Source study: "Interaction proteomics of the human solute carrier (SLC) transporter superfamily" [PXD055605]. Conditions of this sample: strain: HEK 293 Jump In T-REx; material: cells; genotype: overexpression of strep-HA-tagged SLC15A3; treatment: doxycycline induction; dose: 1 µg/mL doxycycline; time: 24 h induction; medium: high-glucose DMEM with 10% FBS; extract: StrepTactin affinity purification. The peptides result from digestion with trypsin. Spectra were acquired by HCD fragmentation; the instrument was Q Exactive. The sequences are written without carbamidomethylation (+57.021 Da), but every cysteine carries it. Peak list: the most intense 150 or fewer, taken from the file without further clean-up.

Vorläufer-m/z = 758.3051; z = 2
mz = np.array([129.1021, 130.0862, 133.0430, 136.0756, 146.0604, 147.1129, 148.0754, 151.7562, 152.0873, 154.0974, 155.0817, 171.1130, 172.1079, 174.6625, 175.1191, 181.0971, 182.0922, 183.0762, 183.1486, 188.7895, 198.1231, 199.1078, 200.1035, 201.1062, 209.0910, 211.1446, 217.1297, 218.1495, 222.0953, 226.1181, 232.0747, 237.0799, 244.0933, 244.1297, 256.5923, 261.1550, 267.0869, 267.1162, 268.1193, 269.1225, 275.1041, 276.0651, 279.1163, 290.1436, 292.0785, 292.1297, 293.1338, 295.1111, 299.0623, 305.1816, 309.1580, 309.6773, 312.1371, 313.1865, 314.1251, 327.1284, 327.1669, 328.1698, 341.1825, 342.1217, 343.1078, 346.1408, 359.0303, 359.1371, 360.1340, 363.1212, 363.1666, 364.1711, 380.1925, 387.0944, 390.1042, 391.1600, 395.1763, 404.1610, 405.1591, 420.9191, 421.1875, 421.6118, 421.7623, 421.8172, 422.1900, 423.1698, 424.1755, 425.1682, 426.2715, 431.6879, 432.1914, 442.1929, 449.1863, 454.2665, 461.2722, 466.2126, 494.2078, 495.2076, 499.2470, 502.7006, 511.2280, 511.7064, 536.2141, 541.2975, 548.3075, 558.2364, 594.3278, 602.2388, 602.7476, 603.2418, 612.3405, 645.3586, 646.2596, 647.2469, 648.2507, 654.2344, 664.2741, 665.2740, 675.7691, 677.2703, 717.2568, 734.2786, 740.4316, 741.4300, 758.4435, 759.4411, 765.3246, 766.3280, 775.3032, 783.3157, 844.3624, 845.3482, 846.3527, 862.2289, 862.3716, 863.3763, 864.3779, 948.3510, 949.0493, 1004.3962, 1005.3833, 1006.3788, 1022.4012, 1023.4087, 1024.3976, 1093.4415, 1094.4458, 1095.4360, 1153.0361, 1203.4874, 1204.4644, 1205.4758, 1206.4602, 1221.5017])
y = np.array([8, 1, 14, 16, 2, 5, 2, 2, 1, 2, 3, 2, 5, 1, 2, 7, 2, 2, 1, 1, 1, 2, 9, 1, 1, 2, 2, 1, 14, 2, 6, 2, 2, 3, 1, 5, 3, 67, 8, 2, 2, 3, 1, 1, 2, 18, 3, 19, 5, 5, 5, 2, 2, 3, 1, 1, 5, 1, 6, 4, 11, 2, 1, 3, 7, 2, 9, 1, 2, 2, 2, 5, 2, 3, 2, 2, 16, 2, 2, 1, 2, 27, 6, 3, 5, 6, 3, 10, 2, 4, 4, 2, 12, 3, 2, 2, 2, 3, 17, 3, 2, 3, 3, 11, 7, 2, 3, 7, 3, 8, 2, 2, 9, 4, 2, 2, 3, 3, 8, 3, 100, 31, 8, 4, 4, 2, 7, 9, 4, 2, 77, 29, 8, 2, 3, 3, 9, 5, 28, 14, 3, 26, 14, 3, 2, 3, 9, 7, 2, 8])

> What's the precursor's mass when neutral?
1514.596 Da, obtained as 2 × (m/z − 1.00728).

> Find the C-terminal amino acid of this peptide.
Lysine (K)

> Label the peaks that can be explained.
147.1129 [y1]; 261.1550 [y2]; 421.1875 [y3]; 536.2141 [y4]; 664.2741 [y5]; 765.3246 [y6]; 862.3716 [y7]; 431.6879 [y7++]; 1022.4012 [y8]; 511.7064 [y8++]; 1093.4415 [y9]; 1221.5017 [y10]; 295.1111 [b2]; 423.1698 [b3]; 494.2078 [b4]; 654.2344 [b5]; 129.1021 [y1-H2O]; 130.0862 [y1-NH3]; 244.1297 [y2-NH3]; 404.1610 [y3-NH3]; 646.2596 [y5-H2O]; 647.2469 [y5-NH3]; 844.3624 [y7-H2O]; 845.3482 [y7-NH3]; 1004.3962 [y8-H2O]; 1005.3833 [y8-NH3]; 502.7006 [y8-H2O++]; 1203.4874 [y10-H2O]; 1204.4644 [y10-NH3]; 405.1591 [b3-H2O]; 267.1162 [a2]; 395.1763 [a3]; 466.2126 [a4]; 171.1130 [internal-PT-CO]; 172.1079 [internal-QA-CO]; 181.0971 [internal-PT-H2O]; 199.1078 [internal-PT]; 200.1035 [internal-QA]; 232.0747 [internal-AC]; 244.0933 [internal-QD]; 276.0651 [internal-DC]; 292.1297 [internal-YQ]; 309.1580 [internal-PTQ-H2O]; 327.1669 [internal-PTQ]; 359.1371 [internal-CPT]; 360.1340 [internal-QAC]; 363.1666 [internal-YQA]; 442.1929 [internal-PTQD]; 133.0430 [immonium C(cam)]; 136.0756 [immonium Y]; 201.1062 [internal-QA iso1]; 268.1193 [a2 iso1]; 269.1225 [a2 iso2]; 293.1338 [internal-YQ iso1]; 328.1698 [internal-PTQ iso1]; 364.1711 [internal-YQA iso1]; 424.1755 [b3 iso1]; 432.1914 [y7++ iso1]; 495.2076 [b4 iso1]; 648.2507 [y5-NH3 iso1]; 665.2740 [y5 iso1]; 766.3280 [y6 iso1]; 846.3527 [y7-NH3 iso1]; 863.3763 [y7 iso1]; 864.3779 [y7 iso2]; 1006.3788 [y8-NH3 iso1]; 1023.4087 [y8 iso1]; 1094.4458 [y9 iso1]; 1205.4758 [y10-NH3 iso1]

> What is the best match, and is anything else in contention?
MYQACPTQDCNK, almost certain, 99%

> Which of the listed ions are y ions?
y1, y2, y3, y4, y5, y6, y7, y8, y9 and y10.

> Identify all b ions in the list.
b2, b3, b4 and b5.

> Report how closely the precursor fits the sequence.
Theoretical m/z 758.3049; mass error +0.3 ppm.